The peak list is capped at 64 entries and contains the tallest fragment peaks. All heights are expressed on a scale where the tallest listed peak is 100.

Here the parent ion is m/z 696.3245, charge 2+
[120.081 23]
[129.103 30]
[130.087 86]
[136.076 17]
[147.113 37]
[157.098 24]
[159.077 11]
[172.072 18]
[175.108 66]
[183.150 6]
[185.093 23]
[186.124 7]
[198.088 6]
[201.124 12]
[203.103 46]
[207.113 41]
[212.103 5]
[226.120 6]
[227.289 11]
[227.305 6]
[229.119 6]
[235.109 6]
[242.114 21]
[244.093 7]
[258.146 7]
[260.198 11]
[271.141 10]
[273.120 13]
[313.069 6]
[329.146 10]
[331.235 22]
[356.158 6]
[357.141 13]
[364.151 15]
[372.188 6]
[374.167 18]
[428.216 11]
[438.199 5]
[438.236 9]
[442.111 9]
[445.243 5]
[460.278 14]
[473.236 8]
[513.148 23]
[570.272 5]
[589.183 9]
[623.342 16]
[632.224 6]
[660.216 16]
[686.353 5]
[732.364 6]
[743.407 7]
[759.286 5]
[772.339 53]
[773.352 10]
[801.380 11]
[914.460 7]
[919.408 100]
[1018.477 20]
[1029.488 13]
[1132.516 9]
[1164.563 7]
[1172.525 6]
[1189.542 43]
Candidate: TTGNVFC[Methylthio]YEAIK
Conf.: 0.90
PTMs: methylthio (MMTS) blocking on C7 | Chemical formula: C61H94N14O19S2 | Theoretical neutral mass: 1390.6261 Da | Mass error: +6.0 ppm | Intensity explained: 74% | Order taken from the database: none
Peak assignments: y1 (147.11), y2 (260.20), y3 (331.24), y4 (460.28), y5 (623.34), y6 (772.34), y7 (919.41), y8 (1018.48), y9 (1132.52), y10 (1189.54), b2 (203.10), b4 (374.17), b5 (473.24), y1-H2O (129.10), y1-NH3 (130.09), y10-NH3 (1172.53), b2-H2O (185.09), b3-H2O (242.11), b4-H2O (356.16), b4-NH3 (357.14), a2 (175.11), a5 (445.24), TG internal (159.08), GN internal (172.07), GNV internal (271.14), TGN internal (273.12), C[Methylthio]Y internal (313.07), YEA internal (364.15), TGNV internal (372.19), C[Methylthio]YE internal (442.11), C[Methylthio]YEA internal (513.15), FC[Methylthio]YE internal (589.18), imm F (120.08), imm Y (136.08)

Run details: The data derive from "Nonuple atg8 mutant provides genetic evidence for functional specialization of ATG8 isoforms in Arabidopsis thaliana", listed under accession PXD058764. Sample organism: Arabidopsis thaliana. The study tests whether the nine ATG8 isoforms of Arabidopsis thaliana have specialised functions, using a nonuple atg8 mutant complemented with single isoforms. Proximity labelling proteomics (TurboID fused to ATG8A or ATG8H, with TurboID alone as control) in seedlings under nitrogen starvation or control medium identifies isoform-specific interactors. Recorded for this sample: strain: Col-0; material: seedlings, 7-day-old; extract: streptavidin pull-down of biotinylated proteins, on-bead trypsin digest. Digest: trypsin. Spectra from Orbitrap Exploris 480, fragmentation method HCD.